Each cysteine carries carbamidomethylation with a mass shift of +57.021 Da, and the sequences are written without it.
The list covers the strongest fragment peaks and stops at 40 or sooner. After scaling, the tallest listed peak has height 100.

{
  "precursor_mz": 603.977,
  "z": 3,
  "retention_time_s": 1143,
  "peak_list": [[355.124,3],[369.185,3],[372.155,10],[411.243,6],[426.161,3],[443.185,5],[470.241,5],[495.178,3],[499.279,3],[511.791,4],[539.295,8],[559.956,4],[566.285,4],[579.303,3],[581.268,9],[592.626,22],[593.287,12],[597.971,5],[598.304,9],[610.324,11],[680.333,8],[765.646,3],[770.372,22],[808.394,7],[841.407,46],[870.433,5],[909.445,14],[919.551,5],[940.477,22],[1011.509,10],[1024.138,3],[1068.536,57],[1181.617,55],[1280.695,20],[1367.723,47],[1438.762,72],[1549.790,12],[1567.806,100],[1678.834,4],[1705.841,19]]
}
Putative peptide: NQEASVLGAVACAQHVR
Assignment confidence: secure, 99%
Lower-ranked matches: n/a
Mods: only the fixed ones
Molecular formula: C74H124N26O25S
Neutral mass: 1808.909 Da
Stretches of unproven order: N1-Q2, C12-A13, H15-R17
Matched peaks: 355.124 (b3-NH3) | 372.155 (b3) | 411.243 (y3) | 426.161 (b4-NH3) | 443.185 (b4) | 539.295 (y4) | 597.971 (p-H2O^3+) | 598.304 (p-NH3^3+) | 770.372 (y6) | 841.407 (y7) | 870.433 (b9) | 940.477 (y8) | 1011.509 (y9) | 1068.536 (y10) | 1181.617 (y11) | 1280.695 (y12) | 1367.723 (y13) | 1438.762 (y14) | 1549.790 (y15-H2O) | 1567.806 (y15) | 1678.834 (y16-NH3)
Another precursor seems to contribute: ALITQVYDGAR, charge 2, m/z 603.83; its peaks: 581.268 (y5) | 680.333 (y6) | 808.394 (y7) | 909.445 (y8)

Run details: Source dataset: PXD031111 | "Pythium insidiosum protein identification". Source organism: Pythium sp. PV So7. The study profiles the secreted/extracellular proteome (secretome) of the human and animal pathogenic oomycete Pythium insidiosum, strain Pi-S, a clinical isolate. Cell-free culture filtrates from cultures grown at ambient (25 °C) and body (37 °C) temperature were analysed in duplicate to find temperature-responsive secreted proteins. Sample conditions: strain: Pi-S; material: cell-free culture filtrate; medium: Sabouraud dextrose broth; time: 7 days; treatment: 25 °C (ambient temperature). The proteins had been digested by trypsin. Data acquired on Bruker Daltonics micrOTOF series.